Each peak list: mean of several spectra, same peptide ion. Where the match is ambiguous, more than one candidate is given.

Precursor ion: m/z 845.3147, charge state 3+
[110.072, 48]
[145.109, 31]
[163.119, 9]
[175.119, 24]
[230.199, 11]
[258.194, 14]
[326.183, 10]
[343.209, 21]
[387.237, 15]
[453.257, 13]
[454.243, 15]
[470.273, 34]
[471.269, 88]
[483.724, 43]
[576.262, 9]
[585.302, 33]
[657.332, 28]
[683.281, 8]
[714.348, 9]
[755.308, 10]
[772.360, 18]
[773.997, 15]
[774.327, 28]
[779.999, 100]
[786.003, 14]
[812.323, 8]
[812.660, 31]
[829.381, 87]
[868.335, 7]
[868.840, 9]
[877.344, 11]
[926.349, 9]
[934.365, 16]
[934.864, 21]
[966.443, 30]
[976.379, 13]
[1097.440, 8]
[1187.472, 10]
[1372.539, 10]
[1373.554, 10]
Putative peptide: (+144.10)-IET(+79.97)DEES(+79.97)C(+57.02)DNAHGDADQPAR
Chance of being right: 0.99
Alternative assignments: none found
Mods: an iTRAQ 4-plex tag on the N-terminus, phosphorylation on T3, phosphorylation on S7 and carbamidomethylation on C8
Theoretical neutral mass: 2532.9224 Da
What each peak is: imm H 110.072, cleaved tag 145.109, y1 175.119, a1 230.199, b1 258.194, y3-NH3 326.183, y3 343.209, b2 387.237, y4-H2O 453.257, y4-NH3 454.243, b3-H3PO4 470.273, y4 471.269, y9 2+ 483.724, y11 2+ 576.262, b4-H3PO4 585.302, y6 657.332, b4 683.281, b5-H3PO4 714.348, y7 772.360, b5 812.323, precursor-H3PO4 3+ 812.660, y8 829.381, y16-H3PO4 2+ 877.344, y17-H3PO4 2+ 934.864, y9 966.443

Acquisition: Taxonomy: Mus musculus. How were the ions fragmented? By HCD.